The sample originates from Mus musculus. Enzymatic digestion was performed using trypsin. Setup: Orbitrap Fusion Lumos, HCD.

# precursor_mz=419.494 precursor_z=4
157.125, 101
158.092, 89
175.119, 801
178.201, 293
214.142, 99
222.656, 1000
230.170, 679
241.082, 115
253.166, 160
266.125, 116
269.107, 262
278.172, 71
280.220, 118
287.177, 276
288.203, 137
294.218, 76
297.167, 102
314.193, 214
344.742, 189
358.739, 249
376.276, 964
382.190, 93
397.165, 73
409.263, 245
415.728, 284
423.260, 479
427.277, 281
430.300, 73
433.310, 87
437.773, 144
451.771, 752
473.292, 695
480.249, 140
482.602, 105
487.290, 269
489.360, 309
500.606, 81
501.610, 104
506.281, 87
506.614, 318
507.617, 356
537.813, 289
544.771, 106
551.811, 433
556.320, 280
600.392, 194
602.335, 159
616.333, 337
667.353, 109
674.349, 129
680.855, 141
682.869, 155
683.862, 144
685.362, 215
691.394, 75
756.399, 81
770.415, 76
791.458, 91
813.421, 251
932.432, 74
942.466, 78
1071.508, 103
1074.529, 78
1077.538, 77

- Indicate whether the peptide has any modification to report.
  Yes, the peptide is modified: a TMT 6/10/11-plex tag on the N-terminus and a TMT 6/10/11-plex tag on K1.

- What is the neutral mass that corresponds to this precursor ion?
  Using (m/z − 1.00728) × 4, the mass is 1673.947 Da.

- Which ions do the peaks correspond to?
  175.12 [y1 +R] | 222.66 [y3(2+) +LR] | 287.18 [y4(2+) +E] | 415.73 [y7(2+) +GAE] | 480.25 [y8(2+) +E] | 544.77 [y9(2+) +E] | 294.22 [b1(2+) +(+229.16)-K(+229.16)] | 358.74 [b2(2+) +E] | 423.26 [b3(2+) +E] | 451.77 [b4(2+) +G] | 487.29 [b5(2+) +A] | 551.81 [b6(2+) +E] | 616.33 [b7(2+) +E] | 158.09 [y1-17] | 314.19 [y2-17] | 427.28 [y3-17] | 214.14 [y3-17(2+)] | 556.32 [y4-17] | 278.17 [y4-18(2+)] | 685.36 [y5-17] | 756.40 [y6-17] | 813.42 [y7-17] | 942.47 [y8-17] | 1071.51 [y9-17] | 230.17 [whole tag]

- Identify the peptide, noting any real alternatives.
  (+229.16)-K(+229.16)EEGAEELRR (99%)

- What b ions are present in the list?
  b1, b2, b3, b4, b5, b6 and b7.